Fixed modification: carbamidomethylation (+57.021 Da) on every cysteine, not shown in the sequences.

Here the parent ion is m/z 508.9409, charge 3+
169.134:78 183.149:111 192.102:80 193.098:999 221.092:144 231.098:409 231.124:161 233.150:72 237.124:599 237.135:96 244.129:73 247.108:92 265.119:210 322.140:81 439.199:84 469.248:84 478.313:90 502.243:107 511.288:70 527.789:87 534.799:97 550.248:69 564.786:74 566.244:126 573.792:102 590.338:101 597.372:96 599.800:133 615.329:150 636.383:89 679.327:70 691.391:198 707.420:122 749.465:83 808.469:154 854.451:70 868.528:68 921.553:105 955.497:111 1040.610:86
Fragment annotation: 233.150 (y2 +IT); 597.372 (y5 +KHV); 868.528 (y8 +SAI); 1040.610 (y10 +TA); 221.092 (b2 +GY); 322.140 (b3 +T); 921.553 (y9-18); 193.098 (a2); 478.313 (internal-IKHV)
Top candidate: GYTYTASAIKHVIT
Confidence: 90%
PTMs: none
Formula: C70H109N17O21
Mass error: +1.6 ppm
Explained intensity: 30%
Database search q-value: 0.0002
From protein: Integrin alpha-X (Itgax, Q9QXH4)
Location: 225-238
Protein's organism: Mus musculus
Order not shown by the fragments: G1-Y2, T5-A6, S7-I9, K10-V12, I13-T14

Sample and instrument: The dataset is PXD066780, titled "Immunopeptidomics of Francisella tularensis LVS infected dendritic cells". Keep in mind that nobody digested this sample with a protease before measuring it. Acquisition was done on Q Exactive.